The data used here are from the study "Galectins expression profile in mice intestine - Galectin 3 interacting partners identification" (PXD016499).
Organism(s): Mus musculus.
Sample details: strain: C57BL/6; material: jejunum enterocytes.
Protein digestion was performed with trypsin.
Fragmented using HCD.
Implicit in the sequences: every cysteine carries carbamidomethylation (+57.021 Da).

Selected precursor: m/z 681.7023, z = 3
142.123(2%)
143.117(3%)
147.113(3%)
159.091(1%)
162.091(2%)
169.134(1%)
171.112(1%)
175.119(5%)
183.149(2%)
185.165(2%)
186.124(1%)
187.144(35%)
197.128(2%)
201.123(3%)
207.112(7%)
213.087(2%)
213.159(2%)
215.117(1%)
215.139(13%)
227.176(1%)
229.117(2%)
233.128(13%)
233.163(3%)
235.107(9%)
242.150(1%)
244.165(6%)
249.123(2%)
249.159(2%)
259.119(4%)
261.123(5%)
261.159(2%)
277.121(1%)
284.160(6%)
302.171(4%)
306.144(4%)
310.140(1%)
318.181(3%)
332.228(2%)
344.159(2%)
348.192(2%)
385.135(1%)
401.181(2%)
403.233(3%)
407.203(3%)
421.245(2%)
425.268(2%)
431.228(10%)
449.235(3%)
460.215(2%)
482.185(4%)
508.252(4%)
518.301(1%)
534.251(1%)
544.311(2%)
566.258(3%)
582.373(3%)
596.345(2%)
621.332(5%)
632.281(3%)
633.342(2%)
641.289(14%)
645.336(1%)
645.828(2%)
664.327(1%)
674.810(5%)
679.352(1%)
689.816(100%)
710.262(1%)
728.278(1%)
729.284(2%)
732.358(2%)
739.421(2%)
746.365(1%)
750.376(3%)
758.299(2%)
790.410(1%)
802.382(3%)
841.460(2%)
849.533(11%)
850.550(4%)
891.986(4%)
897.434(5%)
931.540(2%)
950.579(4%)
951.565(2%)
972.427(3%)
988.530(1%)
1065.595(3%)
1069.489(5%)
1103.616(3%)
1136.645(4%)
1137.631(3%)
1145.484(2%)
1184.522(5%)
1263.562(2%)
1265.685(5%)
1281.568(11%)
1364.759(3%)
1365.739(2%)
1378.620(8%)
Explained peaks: y1 +K at 147.11, y3 +GK at 332.23, y5 +HI at 582.37, y8 +PGI at 849.53, y8^2+ at 425.27, y9 +T at 950.58, y10 +D at 1065.60, y11 +A at 1136.65, y12 +E at 1265.69, y12^2+ at 633.34, y13 +V at 1364.76, y14^2+ +I at 739.42, y16^2+ +GF at 841.46, y17^2+ +T at 891.99, b2 +(+42.01)-AF at 261.12, b5 +TGF at 566.26, b6 +I at 679.35, b3-H2O at 344.16, b4-H2O at 401.18, a2 at 233.13
Putative IDs:
1. (+42.01)-AFTGFIVEADTPGIHIGKK (highly likely)
Modifications: acetylation on the N-terminus
Calculated mass: 2042.0837 Da
Backbone bonds with an ion: 12 of 18
From protein: Medium-chain specific acyl-CoA dehydrogenase, mitochondrial (Acadm, P45952)
Residues: 218-236
Protein's organism: Mus musculus
Residues the ladder does not order: A1-F2, G4-F5, P12-I14, H15-I16, G17-K18